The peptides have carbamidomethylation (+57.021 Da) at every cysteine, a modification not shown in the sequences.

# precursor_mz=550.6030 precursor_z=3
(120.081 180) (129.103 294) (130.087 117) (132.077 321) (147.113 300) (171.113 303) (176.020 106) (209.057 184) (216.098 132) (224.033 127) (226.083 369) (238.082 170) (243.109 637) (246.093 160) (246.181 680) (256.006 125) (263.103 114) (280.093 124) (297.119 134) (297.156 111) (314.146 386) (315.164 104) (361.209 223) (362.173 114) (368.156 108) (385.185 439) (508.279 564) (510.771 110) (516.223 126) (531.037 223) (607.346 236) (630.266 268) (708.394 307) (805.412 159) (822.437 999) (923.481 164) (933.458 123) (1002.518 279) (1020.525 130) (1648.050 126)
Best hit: NQAAMNPTNTVFDVK [0.99]
PTMs: none
Molecular formula: C70H112N20O24S
Monoisotopic mass: 1648.7879 Da
Explained intensity: 79%
Bonds covered: 13 of 14
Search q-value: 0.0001
Order not shown by the fragments: N1-Q2
Peak annotations:
(120.081 180)(Imm-F) (129.103 294)(y1-H2O+) (130.087 117)(y1-NH3+) (132.077 321)(?) (147.113 300)(y1+) (171.113 303)(?) (176.020 106)(?) (209.057 184)(?) (216.098 132)(internal TN) (224.033 127)(?) (226.083 369)(b2-NH3+) (238.082 170)(?) (243.109 637)(b2+) (246.093 160)(internal MN) (246.181 680)(y2+) (256.006 125)(?) (263.103 114)(internal FD) (280.093 124)(?) (297.119 134)(b3-NH3+) (297.156 111)(internal NTV-H2O) (314.146 386)(b3+) (315.164 104)(internal NTV) (361.209 223)(y3+) (362.173 114)(internal VFD) (368.156 108)(b4-NH3+) (385.185 439)(b4+) (508.279 564)(y4+) (510.771 110)(y9++) (516.223 126)(b5+) (531.037 223)(?) (607.346 236)(y5+) (630.266 268)(b6+) (708.394 307)(y6+) (805.412 159)(y7-NH3+) (822.437 999)(y7+) (923.481 164)(y8+) (933.458 123)(?) (1002.518 279)(y9-H2O+) (1020.525 130)(?) (1648.050 126)(?)

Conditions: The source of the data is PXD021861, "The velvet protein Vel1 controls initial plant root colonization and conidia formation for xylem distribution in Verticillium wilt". This one is from Verticillium dahliae JR2. Sample details: strain: JR2; material: mycelium; medium: potato dextrose medium; time: 72 h growth; extract: GFP-Trap affinity pull-down. Proteolysis was carried out with trypsin. The spectra were recorded on Q Exactive HF. Multiply charged fragments may be listed at their singly charged m/z, since the data were charge-deconvoluted.